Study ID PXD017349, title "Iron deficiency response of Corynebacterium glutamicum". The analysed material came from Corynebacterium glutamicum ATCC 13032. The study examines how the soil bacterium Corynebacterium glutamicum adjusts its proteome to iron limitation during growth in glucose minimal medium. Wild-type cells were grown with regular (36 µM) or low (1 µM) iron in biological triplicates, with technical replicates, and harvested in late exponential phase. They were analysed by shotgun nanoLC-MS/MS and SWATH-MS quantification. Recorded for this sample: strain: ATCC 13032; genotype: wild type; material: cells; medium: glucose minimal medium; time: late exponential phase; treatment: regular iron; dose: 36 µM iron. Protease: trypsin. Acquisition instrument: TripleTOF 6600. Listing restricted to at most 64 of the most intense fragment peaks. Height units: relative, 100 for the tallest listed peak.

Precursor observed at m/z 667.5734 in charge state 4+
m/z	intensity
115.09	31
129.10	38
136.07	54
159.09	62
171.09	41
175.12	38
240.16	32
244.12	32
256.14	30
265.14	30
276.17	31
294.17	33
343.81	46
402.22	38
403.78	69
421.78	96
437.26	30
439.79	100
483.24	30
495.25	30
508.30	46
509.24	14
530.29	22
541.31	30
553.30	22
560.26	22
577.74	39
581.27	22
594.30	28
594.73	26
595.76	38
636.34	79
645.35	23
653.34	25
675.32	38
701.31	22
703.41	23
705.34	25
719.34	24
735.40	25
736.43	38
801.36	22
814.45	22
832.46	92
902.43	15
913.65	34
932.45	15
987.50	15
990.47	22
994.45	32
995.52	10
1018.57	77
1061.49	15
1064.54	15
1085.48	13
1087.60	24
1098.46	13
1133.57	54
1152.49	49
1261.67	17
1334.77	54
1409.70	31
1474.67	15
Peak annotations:
175.12,y1 +R
437.26,y3 +VY
636.34,y5 +QA
735.40,y6 +V
832.46,y7 +P
1018.57,y8 +W
1133.57,y9 +D
1261.67,y10 +K
801.36,b9
136.07,imm(Y)
159.09,imm(W)
Sequence: TSLDGNGGVNGTGEFKDWPVQAVYR (high)
Mods: none | Chemical formula: C117H175N33O39 | Monoisotopic mass: 2666.2725 Da | Protein match: ferredoxin--NADP(+) reductase (Cgl2818, Q8NLW8) | Organism: Corynebacterium glutamicum | Precursor neutral mass: 2666.264 Da | Stretches of unproven order: T1-V9, N10-F15, Q21-A22, V23-Y24